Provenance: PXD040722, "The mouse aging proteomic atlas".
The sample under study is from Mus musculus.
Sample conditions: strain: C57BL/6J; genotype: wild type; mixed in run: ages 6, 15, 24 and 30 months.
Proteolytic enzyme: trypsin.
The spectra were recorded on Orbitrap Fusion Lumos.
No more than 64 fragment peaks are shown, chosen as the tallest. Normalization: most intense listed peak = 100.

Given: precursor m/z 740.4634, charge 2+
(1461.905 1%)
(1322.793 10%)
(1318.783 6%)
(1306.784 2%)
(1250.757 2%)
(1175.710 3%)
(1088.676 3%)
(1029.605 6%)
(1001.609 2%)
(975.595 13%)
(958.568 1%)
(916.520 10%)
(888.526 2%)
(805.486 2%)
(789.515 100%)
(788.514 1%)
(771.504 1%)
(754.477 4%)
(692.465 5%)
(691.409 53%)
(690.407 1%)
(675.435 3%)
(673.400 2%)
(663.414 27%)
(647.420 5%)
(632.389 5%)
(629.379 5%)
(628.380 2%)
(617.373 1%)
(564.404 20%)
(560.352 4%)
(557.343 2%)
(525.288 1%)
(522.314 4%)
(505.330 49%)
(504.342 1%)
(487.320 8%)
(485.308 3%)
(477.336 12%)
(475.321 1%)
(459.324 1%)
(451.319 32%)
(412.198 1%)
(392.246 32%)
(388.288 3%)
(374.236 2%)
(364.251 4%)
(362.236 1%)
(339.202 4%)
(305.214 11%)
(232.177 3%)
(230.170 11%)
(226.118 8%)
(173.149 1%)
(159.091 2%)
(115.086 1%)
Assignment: (tmtpro)-SLWPQIK(tmtpro) (prob. 99%)
PTMs: a TMTpro tag on the N-terminus and a TMTpro tag on K7
Molecular formula: C58[13C]14H116N12[15N]4O16
Calculated monoisotopic mass: 1478.9106 Da
Precursor mass error: +1.1 ppm
Protein: Delta-1-pyrroline-5-carboxylate dehydrogenase, mitochondrial (Aldh4a1, Q8CHT0)
Residues: 358-364
Protein's organism: Mus musculus
Neutral mass: 1478.912 Da
Peak labels: 159.091 is immonium W | 226.118 is internal-PQ | 305.214 is whole tag | 339.202 is internal-PQI | 364.251 is a1 | 392.246 is b1 | 412.198 is internal-WPQ | 451.319 is y1 | 477.336 is a2 | 487.320 is b2-H2O | 505.330 is b2 | 564.404 is y2 | 663.414 is a3 | 673.400 is b3-H2O | 675.435 is y3-NH3 | 691.409 is b3 | 692.465 is y3 | 771.504 is y4-H2O | 789.515 is y4 | 888.526 is a5 | 916.520 is b5 | 958.568 is y5-NH3 | 975.595 is y5 | 1001.609 is a6 | 1029.605 is b6 | 1088.676 is y6